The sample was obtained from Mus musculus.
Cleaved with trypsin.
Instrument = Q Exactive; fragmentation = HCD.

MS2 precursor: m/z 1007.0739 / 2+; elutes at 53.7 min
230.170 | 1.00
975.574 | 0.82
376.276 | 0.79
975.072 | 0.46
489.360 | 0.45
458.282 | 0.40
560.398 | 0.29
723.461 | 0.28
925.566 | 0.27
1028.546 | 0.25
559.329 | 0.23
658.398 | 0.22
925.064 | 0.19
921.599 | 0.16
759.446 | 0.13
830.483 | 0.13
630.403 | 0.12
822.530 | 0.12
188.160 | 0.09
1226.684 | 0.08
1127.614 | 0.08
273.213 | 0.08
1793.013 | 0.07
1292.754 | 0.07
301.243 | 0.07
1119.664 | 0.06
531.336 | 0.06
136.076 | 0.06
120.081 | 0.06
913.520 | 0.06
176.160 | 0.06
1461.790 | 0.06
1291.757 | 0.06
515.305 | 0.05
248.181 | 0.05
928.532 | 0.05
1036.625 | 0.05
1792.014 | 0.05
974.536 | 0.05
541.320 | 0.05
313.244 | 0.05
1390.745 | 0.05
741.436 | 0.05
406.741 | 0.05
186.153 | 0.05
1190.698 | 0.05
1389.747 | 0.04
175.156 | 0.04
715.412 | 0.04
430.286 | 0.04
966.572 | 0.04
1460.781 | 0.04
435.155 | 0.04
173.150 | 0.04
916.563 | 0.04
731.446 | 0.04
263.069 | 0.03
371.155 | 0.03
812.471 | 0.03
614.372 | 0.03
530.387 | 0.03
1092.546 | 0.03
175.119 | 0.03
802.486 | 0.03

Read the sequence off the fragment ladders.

Since the precursor at m/z 1007.0739 has charge 2+, its neutral mass is 2012.133 Da.

Starting from water plus a proton (19.018), the y series reads from the C-terminus:
y1 376.276: +357.258 = K(+229.16)
y2 489.360: +113.084 = L/I
y3 560.398: +71.038 = A
y4 723.461: +163.063 = Y
y5 822.530: +99.069 = V
y6 921.599: +99.069 = V
y7 1036.625: +115.026 = D
MH+ exceeds the last y ion by 976.52, corresponding to a gap that this step does not resolve

b ions in order from the N-terminus, measured from a proton (1.007):
b? 458.282: +457.275 = tentatively D + L/I, or E + V, or M + P, after taking off the terminal +229.16, order unknown
b? 559.329: +101.047 = T
b? 658.398: +99.069 = V
b? 759.446: +101.048 = T
b? 830.483: +71.037 = A
b? 1092.546: +262.063 = tentatively D + M(+15.99), or M + M, order unknown

Between the cleavages of b 830.483 and y 1036.625, by the precursor mass: 147.04 = M(+15.99)

What the steps support is <gap 457.275>TVTAM[+15.9949]DVVYALK[+229.1629]; they leave the rest open. Read L as L or I.

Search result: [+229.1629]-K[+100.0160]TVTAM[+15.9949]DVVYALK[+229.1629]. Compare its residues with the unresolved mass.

[+229.1629]-K[+100.0160] weighs 457.274, for the gap of 457.275.
Peptide mass: 2012.127 Da (calculated).

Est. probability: 0.90
Annotation: 230.170 whole tag, 975.574 precursor-CH4SO++ 13C, 376.276 y1, 975.072 precursor-CH4SO++, 489.360 y2, 458.282 b1, 560.398 y3, 723.461 y4, 1028.546 b7-CH4SO, 559.329 b2, 658.398 b3, 921.599 y6, 759.446 b4, 830.483 b5, 630.403 a3, 822.530 y5, 1226.684 b9-CH4SO, 1127.614 b8-CH4SO, 1119.664 y8-CH4SO, 531.336 a2, 136.076 immonium Y, 913.520 b6-CH4SO, 1461.790 b11-CH4SO 13C, 1036.625 y7, 541.320 b2-H2O, 1390.745 b10-CH4SO 13C, 741.436 b4-H2O, 1190.698 y9-CH4SO, 1389.747 b10-CH4SO, 430.286 a1, 1460.781 b11-CH4SO, 435.155 internal-TAM[+15.9949]D, 731.446 a4, 263.069 internal-M[+15.9949]D, 812.471 b5-H2O, 1092.546 b7, 802.486 a5